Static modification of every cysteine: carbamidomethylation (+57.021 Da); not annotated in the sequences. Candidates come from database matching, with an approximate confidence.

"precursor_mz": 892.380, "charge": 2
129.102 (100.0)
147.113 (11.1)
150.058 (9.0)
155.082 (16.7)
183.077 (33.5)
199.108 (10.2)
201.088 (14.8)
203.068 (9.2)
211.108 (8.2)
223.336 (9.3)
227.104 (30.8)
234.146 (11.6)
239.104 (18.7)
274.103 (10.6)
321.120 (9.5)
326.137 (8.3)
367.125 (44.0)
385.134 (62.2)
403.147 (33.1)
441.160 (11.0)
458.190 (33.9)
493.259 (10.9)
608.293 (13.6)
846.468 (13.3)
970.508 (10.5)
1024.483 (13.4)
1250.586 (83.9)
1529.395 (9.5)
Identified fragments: 147.113 y_1 +K | 234.146 y_2 +S | 493.259 y_5 +TSA | 608.293 y_6 +D | 1024.483 y_10 | 1250.586 y_12 +PE | 201.088 b_2 +EA | 403.147 b_4 +SD | 129.102 y_1-H2O | 183.077 b_2-H2O | 385.134 b_4-H2O | 199.108 int(PE-CO) | 203.068 int(SD) | 227.104 int(PE) | 274.103 int(ASD)
Assignment: EASDMPESTLDDTSASK, probability 99%
Modified residues: none
Cleavages seen: 8 of 16
Protein's organism: Sordaria macrospora
Neutral mass: 1782.745 Da

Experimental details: Origin (species): Sordaria macrospora. Proximity labeling (BioID) with a smaller miniTurboID biotin ligase was tested in the filamentous fungus Sordaria macrospora, using the STRIPAK interactor SCI1 as bait. Strains expressing SCI1-TurboID, SCI1-miniTurboID (complementing a sci1 deletion) or free TurboID (control) were grown in three biological replicates, and biotinylated proteins were enriched and identified by label-free LC-MS. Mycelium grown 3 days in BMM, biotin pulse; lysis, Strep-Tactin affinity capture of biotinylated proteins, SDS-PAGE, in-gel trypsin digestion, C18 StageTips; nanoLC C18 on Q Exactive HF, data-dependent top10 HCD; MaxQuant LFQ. Experimental condition: material: mycelium, biotin affinity-enriched proteins; medium: Biomalt maize medium. Digestion: trypsin. Instrument for these spectra: Q Exactive HF. Fragment peaks have been charge-reduced to 1+ wherever their charge could be determined.